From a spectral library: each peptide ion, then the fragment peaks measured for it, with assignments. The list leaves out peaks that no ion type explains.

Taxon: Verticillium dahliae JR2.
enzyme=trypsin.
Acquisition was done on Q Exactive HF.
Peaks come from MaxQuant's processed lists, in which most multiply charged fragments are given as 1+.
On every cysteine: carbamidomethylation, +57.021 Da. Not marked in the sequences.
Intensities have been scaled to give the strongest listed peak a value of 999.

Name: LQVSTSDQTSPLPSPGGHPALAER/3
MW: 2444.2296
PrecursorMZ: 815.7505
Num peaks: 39
171.076 17 int ST-18
175.119 81 y1
183.149 73 int PL-28
185.092 45 int SP
187.108 19 int VS
189.087 20 int ST
211.144 53 int PL
214.154 15 a2
225.123 161 b2-17
242.150 826 b2
244.093 33 int DQ
268.131 110 int TSP-18
286.139 73 int TSP
298.176 43 int SPL
299.137 17 int SPGG
304.161 35 y2
331.125 16 int SDQ
341.219 97 b3
349.161 34 int PGGH
375.198 42 y3
410.243 17 b4-18
428.248 14 b4
432.175 18 int TSDQ
488.283 38 y4
656.373 455 y6
699.872 37 y14^2
731.369 15 b7
743.387 48 y15^2
793.434 35 y7
850.441 36 y8
907.478 16 y9
1004.526 619 y10
1091.563 103 y11
1093.543 14 y22-18^2
1170.597 30 y12-18
1188.611 999 y12
1398.745 290 y14
1485.768 47 y15
2204.071 38 y22
Assignment confidence: 99%

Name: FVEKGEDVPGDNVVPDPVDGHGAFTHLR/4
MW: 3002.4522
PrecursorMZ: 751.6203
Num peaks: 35
213.087 125 int PD
214.119 26 int NV
219.149 98 a2
247.143 53 b2
270.108 214 int PGD
288.203 43 y2
302.098 24 int GED
312.155 153 int DVP
376.185 25 b3
384.151 428 int PGDN
401.169 72 int GEDV
409.204 26 int VPDP
425.259 24 y3
483.220 257 int PGDNV
506.232 44 int PVDGH
506.921 26 y14^3
524.232 50 int PDPVD
526.310 53 y4
673.376 70 y5
690.341 65 b6
711.340 100 y13^2
744.405 63 y6
801.436 302 y7
805.374 148 b7
809.407 142 y15^2
886.430 79 b8-18
904.442 679 b8
938.490 113 y8
995.517 299 y9
1110.547 279 y10
1287.594 129 b12
1288.639 125 y12-18
1306.665 999 y12
1386.652 73 b13
1518.745 745 y14
Assignment confidence: 99%

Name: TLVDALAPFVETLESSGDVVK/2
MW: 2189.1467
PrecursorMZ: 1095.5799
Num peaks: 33
187.144 143 a2
213.160 28 int LV
215.104 24 int VD
215.139 167 b2
245.129 38 int PF
286.140 57 int VDA
300.155 89 int DAL
314.208 32 b3
328.186 43 int LVD
344.198 38 int PFV
411.223 33 b4-18
429.235 60 b4
473.238 65 int PFVE
482.261 187 b5-18
500.273 126 b5
517.299 31 y5
595.346 107 b6-18
604.330 51 y6
613.356 80 b6
666.383 87 b7-18
684.391 51 b7
687.373 24 int PFVETL
691.361 125 y7
820.403 78 y8
933.487 43 y9
1034.535 86 y10
1163.568 93 y11
1262.639 67 y12
1409.713 31 y13
1488.745 44 y14-18
1506.765 999 y14
1577.805 302 y15
1690.887 75 y16
Assignment confidence: 99%

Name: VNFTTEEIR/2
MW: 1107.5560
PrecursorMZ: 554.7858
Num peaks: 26
84.045 42 Imm-E-18
86.097 279 Imm-L/I
87.056 34 Imm-N
120.081 577 Imm-F
158.093 159 y1-17
175.119 311 y1
186.124 170 a2
197.092 372 b2-17
214.119 999 b2
221.129 34 int FT-28
234.123 150 int NF-28
249.124 31 int FT
262.117 51 int NF
271.172 71 y2-17
288.203 310 y2
344.161 26 b3-17
360.141 26 int TEE
361.186 80 b3
417.243 89 y3
445.209 35 b4-17
546.286 144 y4
647.335 613 y5
730.373 24 y6-18
748.381 733 y6
895.451 761 y7
1009.488 90 y8
Assignment confidence: 99%